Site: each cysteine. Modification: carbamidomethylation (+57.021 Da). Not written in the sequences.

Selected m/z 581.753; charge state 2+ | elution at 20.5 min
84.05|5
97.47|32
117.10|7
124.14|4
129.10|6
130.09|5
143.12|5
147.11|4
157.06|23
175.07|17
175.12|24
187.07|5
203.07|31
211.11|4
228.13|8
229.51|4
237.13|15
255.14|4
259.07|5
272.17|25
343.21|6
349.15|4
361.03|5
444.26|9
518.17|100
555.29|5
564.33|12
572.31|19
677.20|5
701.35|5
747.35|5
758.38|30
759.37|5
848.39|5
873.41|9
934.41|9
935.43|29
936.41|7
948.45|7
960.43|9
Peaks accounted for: [(175.12, "y1 +R"), (272.17, "y2 +P"), (343.21, "y3 +A"), (444.26, "y4 +T"), (572.31, "y5 +Q"), (701.35, "y6 +E"), (758.38, "y7 +G"), (873.41, "y8 +D"), (960.43, "y9 +S"), (203.07, "b2 +SD"), (255.14, "y2-NH3"), (555.29, "y5-NH3"), (175.07, "a2"), (84.05, "imm. E-H2O")]
Putative IDs:
1) SDSDGEQTAPR, secure, 99%
Modifications: none
Taxon: Mus musculus
Order not fixed by the main ion series: S1-D2

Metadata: Sample origin: Mus musculus. Digestion: trypsin. Spectra were acquired by HCD fragmentation; the instrument was Q Exactive Plus.